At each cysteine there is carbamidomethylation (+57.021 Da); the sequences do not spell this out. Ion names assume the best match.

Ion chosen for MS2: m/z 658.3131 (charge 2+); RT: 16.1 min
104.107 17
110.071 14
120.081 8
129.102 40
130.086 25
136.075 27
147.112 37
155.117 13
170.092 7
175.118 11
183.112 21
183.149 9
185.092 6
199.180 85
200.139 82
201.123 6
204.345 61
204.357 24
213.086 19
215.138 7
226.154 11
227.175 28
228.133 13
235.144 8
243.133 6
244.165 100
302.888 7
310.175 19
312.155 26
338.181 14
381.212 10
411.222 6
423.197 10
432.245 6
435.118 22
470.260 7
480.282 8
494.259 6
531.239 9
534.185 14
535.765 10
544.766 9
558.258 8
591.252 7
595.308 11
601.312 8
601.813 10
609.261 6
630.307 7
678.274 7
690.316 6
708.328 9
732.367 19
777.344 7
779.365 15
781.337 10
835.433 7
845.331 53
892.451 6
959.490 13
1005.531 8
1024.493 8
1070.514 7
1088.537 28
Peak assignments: 147.112 y1+; 244.165 y2+; 531.239 y5+; 678.274 y6+; 777.344 y7+; 228.133 b2+; 129.102 y1-H2O+; 130.086 y1-NH3+; 226.154 y2-H2O+; 1024.493 y10-CH4SO+; 200.139 a2+; 312.155 int. PDV; 411.222 int. PDVV; 435.118 int. M(ox)N(deam)GD; 558.258 int. PDVVM(ox)
Proposed peptides:
  NLPDVVM(ox)N(deam)GDPK (confidence 95%)
PTMs: oxidation on M7 and deamidation on N8
Formula: C55H90N14O21S
Theoretical neutral mass: 1314.6126 Da
Intensity explained: 36%
Cleavages seen: 6 of 11
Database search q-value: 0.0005
Protein match: Cysteine desulfurase (Nfs1, Q9Z1J3)
Protein positions: 338-349
Organism: Mus musculus
Stretches of unproven order: N1-L2, P3-V5, N8-D10

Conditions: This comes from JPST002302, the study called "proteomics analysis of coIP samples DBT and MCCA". Species: Mus musculus. Experimental condition: treatment: anti-MCCA antibody pull-down. The digestion used trypsin. Instrument and fragmentation method: Q Exactive, HCD.